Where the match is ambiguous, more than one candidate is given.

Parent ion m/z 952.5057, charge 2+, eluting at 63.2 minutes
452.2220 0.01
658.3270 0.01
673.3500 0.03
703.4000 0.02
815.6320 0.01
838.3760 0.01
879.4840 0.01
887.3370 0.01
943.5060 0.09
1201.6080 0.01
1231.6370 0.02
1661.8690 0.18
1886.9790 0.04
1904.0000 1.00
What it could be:
- ELPSFVGEKVDEEGLKK, 0.60
Peak labels: 673.35 b(6); 703.40 y(6); 879.48 y(16)-NH3++; 943.51 p-H2O++; 1201.61 b(11); 1231.64 y(11); 1661.87 y(15); 1904.00 p

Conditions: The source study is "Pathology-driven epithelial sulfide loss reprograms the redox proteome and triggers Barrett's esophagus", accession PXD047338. organism=Homo sapiens. Recorded for this sample: material: esophageal biopsy. The peptides come from proteins digested with trypsin. Instrument: timsTOF Pro 2.